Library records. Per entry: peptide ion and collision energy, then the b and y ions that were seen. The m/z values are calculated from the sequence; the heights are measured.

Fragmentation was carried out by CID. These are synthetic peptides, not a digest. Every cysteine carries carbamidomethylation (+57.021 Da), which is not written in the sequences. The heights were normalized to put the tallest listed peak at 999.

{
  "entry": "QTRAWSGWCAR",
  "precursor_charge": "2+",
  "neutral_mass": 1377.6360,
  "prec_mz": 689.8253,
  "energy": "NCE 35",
  "mz": [230.114,246.156,322.169,325.147,386.215,394.196,406.187,457.252,487.236,497.222,567.251,575.272,592.266,602.769,625.796,643.331,649.287,730.363,736.320,787.385,922.399,973.464,993.436,1133.495,1149.537,1204.532,1250.585],
  "intensity": [32,69,18,30,181,31,154,104,51,20,161,372,141,85,436,210,655,112,999,184,734,388,993,241,12,377,8],
  "assignment": ["b(2)","y(2)","b(5)++","y(5)++","b(3)","b(7)++","y(3)","b(4)","b(8)++","y(8)++","b(9)++","y(9)++","y(4)","b(10)++","y(10)++","b(5)","y(5)","b(6)","y(6)","b(7)","y(7)","b(8)","y(8)","b(9)","y(9)","b(10)","y(10)"]
}

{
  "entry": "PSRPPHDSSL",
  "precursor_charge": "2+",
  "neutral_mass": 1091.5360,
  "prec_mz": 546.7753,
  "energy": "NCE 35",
  "mz": [185.092,219.134,306.166,328.156,336.682,341.193,394.196,421.193,437.712,454.733,481.228,498.249,558.252,655.305,672.358,752.357,787.385,874.417,908.458,961.449,995.490],
  "intensity": [65,136,101,7,290,818,909,45,973,98,839,72,52,38,589,999,513,49,82,16,97],
  "assignment": ["b(2)","y(2)","y(3)","y(6)++","b(6)++","b(3)","b(7)++","y(4)","b(8)++","y(8)++","b(9)++","y(9)++","y(5)","y(6)","b(6)","y(7)","b(7)","b(8)","y(8)","b(9)","y(9)"]
}

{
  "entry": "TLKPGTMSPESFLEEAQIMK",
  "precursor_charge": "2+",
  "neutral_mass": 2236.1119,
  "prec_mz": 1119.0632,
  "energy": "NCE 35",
  "mz": [343.234,391.237,440.287,497.308,519.296,521.766,590.333,598.305,598.356,638.816,662.826,695.358,711.353,719.376,729.396,754.869,759.879,816.428,820.389,824.400,848.418,859.919,870.913,899.424,913.481,923.948,947.950,961.502,980.490,1011.997,1042.524,1046.010,1068.539,1108.571,1129.556,1195.603,1276.624,1324.645,1389.708,1421.698,1508.730,1518.751,1639.771,1647.793,1718.831,1740.818,1797.840,1846.889,1894.892,1959.973],
  "intensity": [9,19,7,12,18,1,71,13,13,6,9,2,36,77,48,8,3,87,2,7,59,12,5,6,8,23,999,66,164,606,47,15,20,34,12,118,31,25,40,548,359,67,120,70,58,47,51,63,999,67],
  "assignment": ["b(3)","y(3)","b(4)","b(5)","y(4)","b(10)++","y(5)","y(10)++","b(6)","b(12)++","y(11)++","b(13)++","y(12)++","y(6)","b(7)","y(13)++","b(14)++","b(8)","y(14)++","b(15)++","y(7)","b(16)++","y(15)++","y(16)++","b(9)","b(17)++","y(17)++","y(8)","b(18)++","y(18)++","b(10)","b(19)++","y(19)++","y(9)","b(11)","y(10)","b(12)","y(11)","b(13)","y(12)","y(13)","b(14)","y(14)","b(15)","b(16)","y(15)","y(16)","b(17)","y(17)","b(18)"]
}

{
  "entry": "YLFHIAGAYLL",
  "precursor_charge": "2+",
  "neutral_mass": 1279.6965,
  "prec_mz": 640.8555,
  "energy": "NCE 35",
  "mz": [245.186,277.155,337.687,373.205,408.249,424.223,429.248,437.235,479.286,502.782,518.766,536.308,559.324,561.282,575.308,607.345,674.366,720.429,745.403,802.425,857.488,873.462,1004.556,1036.525,1117.641,1149.609],
  "intensity": [143,187,1,1,177,5,3,15,22,7,687,43,4,695,999,47,61,11,127,37,18,565,60,778,4,140],
  "assignment": ["y(2)","b(2)","b(5)++","b(6)++","y(3)","b(3)","y(8)++","b(8)++","y(4)","y(9)++","b(9)++","y(5)","y(10)++","b(4)","b(10)++","y(6)","b(5)","y(7)","b(6)","b(7)","y(8)","b(8)","y(9)","b(9)","y(10)","b(10)"]
}

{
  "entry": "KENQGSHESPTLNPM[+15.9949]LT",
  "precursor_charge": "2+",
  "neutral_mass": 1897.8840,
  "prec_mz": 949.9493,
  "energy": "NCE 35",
  "mz": [372.188,380.185,477.238,499.220,500.246,547.747,557.268,591.281,598.271,628.303,644.300,654.813,700.330,704.365,711.834,760.360,764.359,781.359,821.380,833.878,885.902,890.420,902.465,910.401,989.497,997.433,1094.486,1118.540,1195.534,1255.599,1308.618,1342.631,1399.652,1422.661,1519.714,1527.711,1641.754,1770.796],
  "intensity": [6,9,307,2,7,3,19,128,12,11,23,16,7,33,53,47,19,69,13,209,95,999,181,267,128,218,18,23,42,38,382,13,35,736,1,8,15,4],
  "assignment": ["b(3)","y(3)","y(4)","b(9)++","b(4)","b(10)++","b(5)","y(5)","b(11)++","y(11)++","b(6)","b(12)++","y(13)++","y(6)","b(13)++","b(14)++","y(14)++","b(7)","y(15)++","b(15)++","y(16)++","b(16)++","y(8)","b(8)","y(9)","b(9)","b(10)","y(10)","b(11)","y(11)","b(12)","y(12)","y(13)","b(13)","b(14)","y(14)","y(15)","y(16)"]
}

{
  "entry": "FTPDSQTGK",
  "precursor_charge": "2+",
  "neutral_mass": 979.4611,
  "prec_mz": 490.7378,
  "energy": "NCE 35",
  "mz": [147.113,204.134,217.124,249.123,305.182,318.153,346.176,366.680,417.204,433.241,461.203,520.273,548.235,635.299,676.294,732.352,777.341,833.400,834.363],
  "intensity": [1,3,1,291,4,1,1,999,13,5,7,11,5,12,4,788,8,4,4],
  "assignment": ["y(1)","y(2)","y(4)++","b(2)","y(3)","y(6)++","b(3)","y(7)++","y(8)++","y(4)","b(4)","y(5)","b(5)","y(6)","b(6)","y(7)","b(7)","y(8)","b(8)"]
}